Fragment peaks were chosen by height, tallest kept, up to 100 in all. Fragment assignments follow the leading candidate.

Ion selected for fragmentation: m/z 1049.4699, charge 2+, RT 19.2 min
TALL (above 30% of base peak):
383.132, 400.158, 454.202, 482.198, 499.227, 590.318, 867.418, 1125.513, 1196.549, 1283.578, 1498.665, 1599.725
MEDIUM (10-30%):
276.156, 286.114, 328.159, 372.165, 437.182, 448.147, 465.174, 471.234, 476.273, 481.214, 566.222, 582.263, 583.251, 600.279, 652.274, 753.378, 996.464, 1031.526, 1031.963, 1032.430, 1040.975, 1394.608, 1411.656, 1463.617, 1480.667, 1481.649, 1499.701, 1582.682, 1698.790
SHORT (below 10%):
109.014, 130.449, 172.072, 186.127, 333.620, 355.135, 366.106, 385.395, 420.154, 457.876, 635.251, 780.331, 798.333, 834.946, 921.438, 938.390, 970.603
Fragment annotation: 172.072 -> b2; 276.156 -> y2; 286.114 -> b3; 372.165 -> a4; 383.132 -> b4-NH3; 400.158 -> b4; 471.234 -> a5; 476.273 -> y4; 481.214 -> b5-H2O; 482.198 -> b5-NH3; 499.227 -> b5; 582.263 -> b6-H2O; 583.251 -> b6-NH3; 590.318 -> y5; 600.279 -> b6; 753.378 -> y6; 798.333 -> b8-NH3; 867.418 -> y7; 996.464 -> y8; 1125.513 -> y9; 1196.549 -> y10; 1283.578 -> y11; 1394.608 -> y12-NH3; 1411.656 -> y12; 1480.667 -> y13-H2O; 1481.649 -> y13-NH3; 1498.665 -> y13; 1582.682 -> y14-NH3; 1599.725 -> y14; 1698.790 -> y15
Best candidate: NGNNVTSQSAEENYNSLEK [99%]
PTMs: none
Explained intensity: 74%
Bond coverage: 15 of 18
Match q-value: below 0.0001
From protein: Chaperone protein ClpB (clpB, F0R9X4)
Neutral mass: 2096.925 Da

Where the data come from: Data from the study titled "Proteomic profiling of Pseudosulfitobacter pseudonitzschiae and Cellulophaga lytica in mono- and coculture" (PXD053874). Species listed for the study: Cellulophaga lytica and Pseudosulfitobacter pseudonitzschiae. Experimental condition: material: cells from agar colonies; medium: RMAR agar (1.2% agar). Digested with trypsin. Mass spectrometer Orbitrap Exploris 480, fragmentation HCD.